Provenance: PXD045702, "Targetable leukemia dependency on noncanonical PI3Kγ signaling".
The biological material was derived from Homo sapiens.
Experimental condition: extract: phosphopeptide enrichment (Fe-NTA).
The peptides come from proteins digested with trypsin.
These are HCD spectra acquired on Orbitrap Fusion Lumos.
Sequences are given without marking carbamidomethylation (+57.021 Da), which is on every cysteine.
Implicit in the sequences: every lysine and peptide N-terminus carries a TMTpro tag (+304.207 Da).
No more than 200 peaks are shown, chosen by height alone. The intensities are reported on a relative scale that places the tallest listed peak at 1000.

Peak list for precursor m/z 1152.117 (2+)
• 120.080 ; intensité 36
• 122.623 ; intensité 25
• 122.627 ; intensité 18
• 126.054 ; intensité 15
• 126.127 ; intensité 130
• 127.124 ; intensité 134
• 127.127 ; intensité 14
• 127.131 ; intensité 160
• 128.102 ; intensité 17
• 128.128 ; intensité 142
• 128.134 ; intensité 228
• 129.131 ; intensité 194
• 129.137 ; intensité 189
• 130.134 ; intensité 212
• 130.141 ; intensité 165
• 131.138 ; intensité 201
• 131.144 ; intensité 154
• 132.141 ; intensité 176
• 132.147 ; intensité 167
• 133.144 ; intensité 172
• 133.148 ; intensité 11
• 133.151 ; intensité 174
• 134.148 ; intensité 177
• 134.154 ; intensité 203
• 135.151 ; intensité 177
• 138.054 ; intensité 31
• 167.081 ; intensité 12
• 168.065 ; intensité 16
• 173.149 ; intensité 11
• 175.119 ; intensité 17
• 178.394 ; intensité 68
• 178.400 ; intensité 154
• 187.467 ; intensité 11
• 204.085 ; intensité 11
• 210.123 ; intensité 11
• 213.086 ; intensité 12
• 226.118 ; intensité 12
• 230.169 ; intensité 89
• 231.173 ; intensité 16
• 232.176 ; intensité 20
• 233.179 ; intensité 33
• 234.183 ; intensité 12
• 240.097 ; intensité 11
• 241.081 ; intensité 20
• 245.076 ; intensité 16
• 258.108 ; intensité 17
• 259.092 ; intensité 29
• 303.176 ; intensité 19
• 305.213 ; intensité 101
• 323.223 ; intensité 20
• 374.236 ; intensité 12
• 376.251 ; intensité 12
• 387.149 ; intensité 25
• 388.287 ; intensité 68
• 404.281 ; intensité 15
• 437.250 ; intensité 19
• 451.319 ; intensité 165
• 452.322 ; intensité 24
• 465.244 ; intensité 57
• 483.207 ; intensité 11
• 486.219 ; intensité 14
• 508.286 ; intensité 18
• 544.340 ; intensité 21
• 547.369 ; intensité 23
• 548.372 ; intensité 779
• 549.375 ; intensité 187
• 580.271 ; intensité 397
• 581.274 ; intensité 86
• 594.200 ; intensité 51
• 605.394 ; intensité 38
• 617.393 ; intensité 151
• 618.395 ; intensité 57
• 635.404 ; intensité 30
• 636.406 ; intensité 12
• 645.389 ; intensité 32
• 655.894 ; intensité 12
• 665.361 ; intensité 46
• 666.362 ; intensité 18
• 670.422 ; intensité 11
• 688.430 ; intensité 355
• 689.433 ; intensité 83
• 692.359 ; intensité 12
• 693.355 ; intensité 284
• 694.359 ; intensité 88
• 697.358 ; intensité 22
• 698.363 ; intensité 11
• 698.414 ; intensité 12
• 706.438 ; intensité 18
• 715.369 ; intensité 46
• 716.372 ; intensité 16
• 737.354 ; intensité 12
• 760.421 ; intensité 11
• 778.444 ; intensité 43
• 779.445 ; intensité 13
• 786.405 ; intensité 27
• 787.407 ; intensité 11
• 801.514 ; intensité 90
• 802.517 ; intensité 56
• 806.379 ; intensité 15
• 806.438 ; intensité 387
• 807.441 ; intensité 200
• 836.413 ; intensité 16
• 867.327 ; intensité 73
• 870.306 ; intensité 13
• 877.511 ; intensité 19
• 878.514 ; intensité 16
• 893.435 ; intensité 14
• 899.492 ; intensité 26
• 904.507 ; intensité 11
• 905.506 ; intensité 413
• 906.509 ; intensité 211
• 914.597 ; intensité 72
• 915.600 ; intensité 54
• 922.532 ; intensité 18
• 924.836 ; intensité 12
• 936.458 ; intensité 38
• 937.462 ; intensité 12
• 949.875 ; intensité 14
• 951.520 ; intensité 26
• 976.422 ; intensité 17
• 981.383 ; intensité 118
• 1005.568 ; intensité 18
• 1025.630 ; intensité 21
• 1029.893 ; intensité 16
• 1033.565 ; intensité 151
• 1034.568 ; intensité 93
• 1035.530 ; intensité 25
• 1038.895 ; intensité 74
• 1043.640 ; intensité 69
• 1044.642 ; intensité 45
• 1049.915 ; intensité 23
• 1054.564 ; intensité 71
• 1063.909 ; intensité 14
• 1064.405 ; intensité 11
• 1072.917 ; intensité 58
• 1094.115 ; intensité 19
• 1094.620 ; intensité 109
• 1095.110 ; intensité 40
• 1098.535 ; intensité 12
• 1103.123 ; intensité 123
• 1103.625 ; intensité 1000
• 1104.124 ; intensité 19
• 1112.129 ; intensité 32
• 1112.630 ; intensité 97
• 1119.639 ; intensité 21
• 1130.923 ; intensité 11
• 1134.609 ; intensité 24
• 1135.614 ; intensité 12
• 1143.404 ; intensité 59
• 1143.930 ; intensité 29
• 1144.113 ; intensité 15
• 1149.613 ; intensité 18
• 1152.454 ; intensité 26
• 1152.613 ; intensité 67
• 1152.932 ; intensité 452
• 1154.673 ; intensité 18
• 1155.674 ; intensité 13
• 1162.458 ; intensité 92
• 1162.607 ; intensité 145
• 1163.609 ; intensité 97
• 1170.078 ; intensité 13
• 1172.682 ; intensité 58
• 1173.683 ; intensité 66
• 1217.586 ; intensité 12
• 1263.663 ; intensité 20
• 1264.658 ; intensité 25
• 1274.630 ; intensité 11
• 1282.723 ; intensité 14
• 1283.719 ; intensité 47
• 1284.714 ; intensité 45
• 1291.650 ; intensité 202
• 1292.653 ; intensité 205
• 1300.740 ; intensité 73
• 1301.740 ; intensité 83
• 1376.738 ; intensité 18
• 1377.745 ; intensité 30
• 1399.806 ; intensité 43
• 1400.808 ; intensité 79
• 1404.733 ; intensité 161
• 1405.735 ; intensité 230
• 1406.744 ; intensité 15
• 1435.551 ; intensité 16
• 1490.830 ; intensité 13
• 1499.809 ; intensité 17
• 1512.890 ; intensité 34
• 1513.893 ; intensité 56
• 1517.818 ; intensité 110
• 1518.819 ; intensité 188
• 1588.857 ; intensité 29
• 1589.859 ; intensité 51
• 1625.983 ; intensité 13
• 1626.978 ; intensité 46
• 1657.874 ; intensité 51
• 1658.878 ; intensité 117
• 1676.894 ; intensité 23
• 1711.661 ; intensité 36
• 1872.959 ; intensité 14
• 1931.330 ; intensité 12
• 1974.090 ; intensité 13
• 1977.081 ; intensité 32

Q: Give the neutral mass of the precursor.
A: In daltons, 2302.219, from (m/z − 1.00728) × 2.

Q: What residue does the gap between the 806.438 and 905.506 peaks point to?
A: The spacing comes out at 99.068. That corresponds to valine (V), residue mass 99.068.

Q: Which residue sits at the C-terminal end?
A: Residue: lysine (K).

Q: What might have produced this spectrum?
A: CDILVQEELLAS[+79.9663]PK (0.99)

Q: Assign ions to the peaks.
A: 451.32: y_1, 548.37: y_2, 715.37: y_3, 786.41: y_4, 899.49: y_5, 465.24: b_1, 580.27: b_2, 693.36: b_3, 806.44: b_4, 905.51: b_5, 1033.57: b_6, 1162.61: b_7, 1291.65: b_8, 1404.73: b_9, 1517.82: b_10, 1588.86: b_11, 617.39: y_3-98, 697.36: y_3-18, 688.43: y_4-98, 801.51: y_5-98, 914.60: y_6-98, 1043.64: y_7-98, 1172.68: y_8-98, 1300.74: y_9-98, 1399.81: y_10-98, 1512.89: y_11-98, 1625.98: y_12-98, 1274.63: b_8-17, 1499.81: b_10-18, 1657.87: b_12-98, 437.25: a_1, 665.36: a_3, 778.44: a_4, 877.51: a_5, 1005.57: a_6, 1134.61: a_7, 1263.66: a_8, 1376.74: a_9, 1103.12: parent-98(2+), 240.10: int. QE-18, 241.08: int. EE-18, 258.11: int. QE, 259.09: int. EE, 387.15: int. QEE, 486.22: int. VQEE, 305.21: cleaved tag, 126.13: reporter ion, 127.12: reporter ion, 127.13: reporter ion, 127.13: reporter ion, 128.13: reporter ion, 128.13: reporter ion, 129.13: reporter ion, 129.14: reporter ion, 130.13: reporter ion, 130.14: reporter ion, 131.14: reporter ion, 131.14: reporter ion, 132.14: reporter ion, 132.15: reporter ion, 133.14: reporter ion, 133.15: reporter ion, 133.15: reporter ion, 134.15: reporter ion, 134.15: reporter ion, 135.15: reporter ion, 452.32: y_1+i, 549.38: y_2+i, 581.27: b_2+i, 618.40: y_3-98+i, 666.36: a_3+i, 689.43: y_4-98+i, 694.36: b_3+i, 698.36: y_3-18+i, 716.37: y_3+i, 779.45: a_4+i, 787.41: y_4+i, 802.52: y_5-98+i, 807.44: b_4+i, 878.51: a_5+i, 906.51: b_5+i, 915.60: y_6-98+i, 1034.57: b_6+i, 1044.64: y_7-98+i, 1135.61: a_7+i, 1163.61: b_7+i, 1173.68: y_8-98+i, 1264.66: a_8+i, 1292.65: b_8+i, 1301.74: y_9-98+i, 1377.75: a_9+i, 1405.74: b_9+i, 1406.74: b_9+2i, 1513.89: y_11-98+i, 1518.82: b_10+i, 1589.86: b_11+i

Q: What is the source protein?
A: Chromosome alignment-maintaining phosphoprotein 1 (CHAMP1, Q96JM3), residues 592 to 605.

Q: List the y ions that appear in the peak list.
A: y1, y2, y3, y4 and y5.